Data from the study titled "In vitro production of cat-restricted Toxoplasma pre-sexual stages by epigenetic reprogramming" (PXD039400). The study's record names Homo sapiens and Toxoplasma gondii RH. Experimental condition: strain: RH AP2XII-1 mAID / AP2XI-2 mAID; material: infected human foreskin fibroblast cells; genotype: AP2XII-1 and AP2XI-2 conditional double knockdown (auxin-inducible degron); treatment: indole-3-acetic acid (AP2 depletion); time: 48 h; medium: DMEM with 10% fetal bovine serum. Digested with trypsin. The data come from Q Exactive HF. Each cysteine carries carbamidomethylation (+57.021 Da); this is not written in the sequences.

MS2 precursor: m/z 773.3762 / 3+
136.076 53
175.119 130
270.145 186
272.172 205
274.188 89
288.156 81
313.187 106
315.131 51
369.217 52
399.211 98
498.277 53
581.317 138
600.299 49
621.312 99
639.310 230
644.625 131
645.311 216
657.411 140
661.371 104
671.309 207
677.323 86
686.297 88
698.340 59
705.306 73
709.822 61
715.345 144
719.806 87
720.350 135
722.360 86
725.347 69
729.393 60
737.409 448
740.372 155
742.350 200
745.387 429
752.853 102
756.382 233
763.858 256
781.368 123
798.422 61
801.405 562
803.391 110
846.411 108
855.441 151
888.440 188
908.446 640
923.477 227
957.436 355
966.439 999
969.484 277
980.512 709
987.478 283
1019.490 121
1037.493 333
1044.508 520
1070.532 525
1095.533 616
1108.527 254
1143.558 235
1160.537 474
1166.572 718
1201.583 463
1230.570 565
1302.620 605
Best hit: SVTVPGSEGAMTMTNGHSQTVAR (prob. 90%)
Error: +11.9 ppm
Backbone bonds with an ion: 12 of 22
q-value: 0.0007
Order not fixed by the main ion series: S1-T3, P5-E8, A10-M11, S18-A22
What each peak is: y1+ at 175.119, b3-H2O+ at 270.145, b3+ at 288.156, b4-H2O+ at 369.217, y6+ at 661.371, y14++ at 752.853, y15++ at 781.368, y7+ at 798.422, y8+ at 855.441, y19-H2O++ at 957.436, y19++ at 966.439, y9+ at 969.484, y10+ at 1070.532, y11+ at 1201.583, y12+ at 1302.620